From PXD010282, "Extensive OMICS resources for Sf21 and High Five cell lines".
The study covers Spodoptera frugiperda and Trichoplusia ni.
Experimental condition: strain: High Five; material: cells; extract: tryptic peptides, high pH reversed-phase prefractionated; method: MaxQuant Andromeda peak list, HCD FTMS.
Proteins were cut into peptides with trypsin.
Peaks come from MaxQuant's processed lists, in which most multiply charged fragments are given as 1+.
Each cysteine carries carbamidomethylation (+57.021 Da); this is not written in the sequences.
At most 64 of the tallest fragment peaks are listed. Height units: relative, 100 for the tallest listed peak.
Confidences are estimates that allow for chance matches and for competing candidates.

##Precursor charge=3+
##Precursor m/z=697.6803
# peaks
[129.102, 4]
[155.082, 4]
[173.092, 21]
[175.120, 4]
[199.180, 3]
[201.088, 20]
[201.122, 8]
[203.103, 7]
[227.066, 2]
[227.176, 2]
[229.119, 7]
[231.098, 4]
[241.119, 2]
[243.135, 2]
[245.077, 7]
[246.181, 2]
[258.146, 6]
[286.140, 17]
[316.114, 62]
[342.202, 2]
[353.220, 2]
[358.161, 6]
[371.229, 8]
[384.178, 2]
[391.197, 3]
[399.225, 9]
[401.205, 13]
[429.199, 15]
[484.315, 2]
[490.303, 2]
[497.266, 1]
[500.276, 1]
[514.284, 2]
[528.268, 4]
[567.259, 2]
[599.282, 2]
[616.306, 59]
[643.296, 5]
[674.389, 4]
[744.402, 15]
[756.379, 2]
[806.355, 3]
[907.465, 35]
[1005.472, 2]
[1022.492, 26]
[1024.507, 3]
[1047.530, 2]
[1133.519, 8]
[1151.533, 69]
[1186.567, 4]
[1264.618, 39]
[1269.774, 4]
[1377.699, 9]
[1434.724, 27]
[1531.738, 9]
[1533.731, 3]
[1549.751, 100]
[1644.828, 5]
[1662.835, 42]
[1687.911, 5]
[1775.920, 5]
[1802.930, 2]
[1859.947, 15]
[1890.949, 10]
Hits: {"AEDLIN(+0.98)GLIEDYKPQSER": 0.99}
Mods: deamidation on N6; Theoretical neutral mass: 2090.0168 Da; Cleavages seen: 14 of 17; Species: Trichoplusia ni; Neutral mass: 2090.019 Da; Order not shown by the fragments: A1-E2, P14-Q15, S16-E17
Assigned peaks:
mz,ion
175.12,y1
391.20,y3
616.31,y5
744.40,y6
907.47,y7
1022.49,y8
1151.53,y9
1264.62,y10
1377.70,y11
1434.72,y12
1549.75,y13
1662.84,y14
1775.92,y15
1890.95,y16
201.09,b2
316.11,b3
429.20,b4
599.28,y5-NH3
1005.47,y8-NH3
1133.52,y9-H2O
1531.74,y13-H2O
1644.83,y14-H2O
173.09,a2
401.21,a4
199.18,LI-CO internal
201.12,DL-CO internal
227.07,ED-H2O internal
227.18,LI internal
229.12,DL internal
243.14,IE internal
245.08,ED internal
286.14,IN(+0.98)G internal
342.20,DLI internal
358.16,EDL internal
399.23,LIN(+0.98)G internal